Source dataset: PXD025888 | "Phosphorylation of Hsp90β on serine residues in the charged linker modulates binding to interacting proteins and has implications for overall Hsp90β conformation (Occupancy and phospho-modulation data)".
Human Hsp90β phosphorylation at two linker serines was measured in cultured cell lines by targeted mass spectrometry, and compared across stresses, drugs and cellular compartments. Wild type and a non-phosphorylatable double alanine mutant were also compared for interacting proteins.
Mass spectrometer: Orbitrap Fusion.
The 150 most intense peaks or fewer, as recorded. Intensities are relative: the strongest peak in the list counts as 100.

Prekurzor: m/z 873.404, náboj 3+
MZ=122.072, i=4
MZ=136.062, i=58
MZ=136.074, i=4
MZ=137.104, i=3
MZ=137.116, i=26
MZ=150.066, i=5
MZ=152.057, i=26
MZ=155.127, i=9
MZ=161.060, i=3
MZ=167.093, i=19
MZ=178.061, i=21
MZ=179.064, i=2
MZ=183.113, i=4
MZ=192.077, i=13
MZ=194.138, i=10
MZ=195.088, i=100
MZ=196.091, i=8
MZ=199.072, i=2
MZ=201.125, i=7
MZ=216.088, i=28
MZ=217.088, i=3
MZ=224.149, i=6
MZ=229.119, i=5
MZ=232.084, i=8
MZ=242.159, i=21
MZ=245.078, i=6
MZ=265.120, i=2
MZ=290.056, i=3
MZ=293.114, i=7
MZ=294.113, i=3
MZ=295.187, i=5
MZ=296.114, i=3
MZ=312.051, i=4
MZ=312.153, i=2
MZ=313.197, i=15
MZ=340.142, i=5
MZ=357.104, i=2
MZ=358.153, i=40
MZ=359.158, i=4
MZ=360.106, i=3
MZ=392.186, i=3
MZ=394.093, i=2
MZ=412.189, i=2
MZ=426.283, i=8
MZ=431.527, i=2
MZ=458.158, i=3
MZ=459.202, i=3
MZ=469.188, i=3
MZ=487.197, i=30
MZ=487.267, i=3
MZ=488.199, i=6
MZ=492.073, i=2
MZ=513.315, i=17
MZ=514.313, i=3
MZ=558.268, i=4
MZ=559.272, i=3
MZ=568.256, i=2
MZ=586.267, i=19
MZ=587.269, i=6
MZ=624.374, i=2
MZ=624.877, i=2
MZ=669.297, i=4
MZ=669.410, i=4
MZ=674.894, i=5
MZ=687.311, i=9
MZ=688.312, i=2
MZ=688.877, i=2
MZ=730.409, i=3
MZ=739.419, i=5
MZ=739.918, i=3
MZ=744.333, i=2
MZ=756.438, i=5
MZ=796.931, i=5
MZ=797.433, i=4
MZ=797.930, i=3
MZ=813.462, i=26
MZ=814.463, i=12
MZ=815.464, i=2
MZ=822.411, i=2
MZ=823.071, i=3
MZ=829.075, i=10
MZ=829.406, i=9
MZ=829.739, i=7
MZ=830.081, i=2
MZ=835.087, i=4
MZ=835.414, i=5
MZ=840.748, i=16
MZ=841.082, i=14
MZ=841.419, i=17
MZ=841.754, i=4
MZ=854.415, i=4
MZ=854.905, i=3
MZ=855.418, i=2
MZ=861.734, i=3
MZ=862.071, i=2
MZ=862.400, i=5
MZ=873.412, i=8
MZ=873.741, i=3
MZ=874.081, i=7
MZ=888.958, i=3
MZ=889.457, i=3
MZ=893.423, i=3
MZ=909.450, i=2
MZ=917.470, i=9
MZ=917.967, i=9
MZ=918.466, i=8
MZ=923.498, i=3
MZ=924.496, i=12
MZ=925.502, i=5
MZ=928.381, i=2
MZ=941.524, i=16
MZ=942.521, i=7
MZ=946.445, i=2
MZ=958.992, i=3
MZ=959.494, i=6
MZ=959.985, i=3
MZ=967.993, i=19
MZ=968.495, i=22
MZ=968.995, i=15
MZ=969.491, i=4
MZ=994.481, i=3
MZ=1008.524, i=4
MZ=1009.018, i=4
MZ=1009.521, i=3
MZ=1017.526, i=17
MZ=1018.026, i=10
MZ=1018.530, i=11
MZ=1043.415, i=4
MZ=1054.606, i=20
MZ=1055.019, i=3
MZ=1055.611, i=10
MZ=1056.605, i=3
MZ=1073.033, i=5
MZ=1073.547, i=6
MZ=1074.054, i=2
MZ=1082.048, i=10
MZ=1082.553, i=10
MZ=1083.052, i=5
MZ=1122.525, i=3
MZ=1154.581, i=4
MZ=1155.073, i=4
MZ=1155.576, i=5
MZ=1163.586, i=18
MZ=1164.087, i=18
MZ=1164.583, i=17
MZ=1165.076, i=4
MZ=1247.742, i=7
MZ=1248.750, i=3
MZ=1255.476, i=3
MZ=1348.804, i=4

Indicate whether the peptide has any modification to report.
Affirmative: phosphorylation on S8, a heavy SILAC label on K14 and a heavy SILAC label on K25.

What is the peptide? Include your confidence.
* GHYEVTGS(+79.97)DDETGK(+8.01)LQGSGVSLASK(+8.01) - near certain

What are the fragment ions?
136.074 -> imm(Y) | 137.116 -> y1-18 | 155.127 -> y1 | 167.093 -> a2 | 183.113 -> VT-18 internal | 194.138 -> GK(+8.01) internal | 195.088 -> b2 | 196.091 -> b2 M+1 | 201.125 -> VT internal | 217.088 -> DE-28 internal | 224.149 -> y2-18 | 229.119 -> EV internal | 242.159 -> y2 | 245.078 -> DE internal | 265.120 -> YE-28 internal | 293.114 -> YE internal | 294.113 -> YE internal M+1 | 295.187 -> y3-18 | 313.197 -> y3 | 340.142 -> b3-18 | 358.153 -> b3 | 359.158 -> b3 M+1 | 360.106 -> DDE internal | 392.186 -> YEV internal | 426.283 -> y4 | 459.202 -> a4 | 469.188 -> b4-18 | 487.197 -> b4 | 488.199 -> b4 M+1 | 513.315 -> y5 | 514.313 -> y5 M+1 | 558.268 -> a5 | 559.272 -> a5 M+1 | 568.256 -> b5-18 | 586.267 -> b5 | 587.269 -> b5 M+1 | 624.374 -> y13^2 | 624.877 -> y13^2 M+1 | 669.297 -> b6-18 | 669.410 -> y7 | 674.894 -> y14^2 | 687.311 -> b6 | 688.312 -> b6 M+1 | 730.409 -> y15-18^2 | 739.419 -> y15^2 | 739.918 -> y15^2 M+1 | 744.333 -> b7 | 756.438 -> y8 | 796.931 -> y16^2 | 797.433 -> y16^2 M+1 | 797.930 -> y16^2 M+2 | 813.462 -> y9 | 814.463 -> y9 M+1 | 815.464 -> y9 M+2 | 840.748 -> parent-98^3 | 841.082 -> parent-98^3 M+1 | 841.419 -> parent-98^3 M+2 | 841.754 -> parent-98^3 M+3 | 873.412 -> parent^3 | 873.741 -> parent^3 M+1 | 874.081 -> parent^3 M+2 | 888.958 -> y18-98^2 | 889.457 -> y18-98^2 M+1 | 917.470 -> y19-98^2 | 917.967 -> y19-98^2 M+1 | 918.466 -> y19-98^2 M+2 | 923.498 -> y10-18 | 924.496 -> y10-17 | 925.502 -> y10-17 M+1 | 928.381 -> b9-98 | 941.524 -> y10 | 942.521 -> y10 M+1 | 967.993 -> y20-98^2 | 968.495 -> y20-98^2 M+1 | 968.995 -> y20-98^2 M+2 | 969.491 -> y20-98^2 M+3 | 1017.526 -> y21-98^2 | 1018.026 -> y21-98^2 M+1 | 1018.530 -> y21-98^2 M+2 | 1043.415 -> b10-98 | 1054.606 -> y11 | 1055.611 -> y11 M+1 | 1056.605 -> y11 M+2 | 1082.048 -> y22-98^2 | 1082.553 -> y22-98^2 M+1 | 1083.052 -> y22-98^2 M+2 | 1122.525 -> y22-17^2 | 1163.586 -> y23-98^2 | 1164.087 -> y23-98^2 M+1 | 1164.583 -> y23-98^2 M+2 | 1165.076 -> y23-98^2 M+3 | 1247.742 -> y13 | 1248.750 -> y13 M+1 | 1348.804 -> y14

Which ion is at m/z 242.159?
The annotation at m/z 242.159 is y2, which stands for the last 2 residues (SK), charge 1+.

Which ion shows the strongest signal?
m/z 195.088 = b2; the first 2 residues (GH), charge 1+.